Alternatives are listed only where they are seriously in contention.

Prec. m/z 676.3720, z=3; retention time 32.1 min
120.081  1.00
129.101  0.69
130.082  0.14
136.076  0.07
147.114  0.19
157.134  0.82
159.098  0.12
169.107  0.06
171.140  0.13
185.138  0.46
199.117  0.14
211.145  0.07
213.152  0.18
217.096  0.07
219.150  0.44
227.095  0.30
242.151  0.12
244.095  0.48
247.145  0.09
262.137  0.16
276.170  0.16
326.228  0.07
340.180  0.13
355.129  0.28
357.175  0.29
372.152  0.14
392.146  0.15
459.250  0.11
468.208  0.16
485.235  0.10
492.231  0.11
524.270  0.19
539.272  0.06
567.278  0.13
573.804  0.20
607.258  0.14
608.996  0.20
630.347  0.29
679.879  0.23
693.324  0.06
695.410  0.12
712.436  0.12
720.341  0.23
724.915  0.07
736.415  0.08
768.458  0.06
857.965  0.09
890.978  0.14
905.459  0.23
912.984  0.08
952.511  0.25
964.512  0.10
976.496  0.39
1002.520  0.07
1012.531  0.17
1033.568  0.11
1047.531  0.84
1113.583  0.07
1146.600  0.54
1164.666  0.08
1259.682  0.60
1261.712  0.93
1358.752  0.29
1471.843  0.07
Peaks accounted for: y1-H2O = 129.101, y1 = 147.114, a2 = 157.134, VAA internal = 242.151, y2 = 262.137, LQD internal = 357.175, QDQ internal = 372.152, LQDQ internal = 485.235, y4 = 492.231, y9^2+ = 524.270, y10^2+ = 573.804, y5 = 607.258, y11^2+ = 630.347, y12^2+ = 679.879, y6 = 720.341, y13^2+ = 736.415, y15^2+ = 857.965, y7 = 905.459, y16-H2O^2+ = 912.984, y8 = 976.496, y9 = 1047.531, y10 = 1146.600, y11 = 1259.682, y12 = 1358.752, y13 = 1471.843
Matches:
* ALQDQLVLVAAK(+57.02)LDTEDK (90%)
Molecular formula: C88H151N23O31
Theoretical neutral mass: 2026.0946 Da
Precursor mass error: -0.2 ppm
Share of listed intensity explained: 48%
Bond coverage: 13 of 17
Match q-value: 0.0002
From protein: Angiotensinogen (AGT, P01019)
Residues: 74-91
Protein's organism: Homo sapiens
Observed mass: 2026.094 Da

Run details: The specimen is from Homo sapiens. Conditions of this sample: material: amniotic fluid. Proteins were digested with trypsin. Measured on Orbitrap Exploris 480.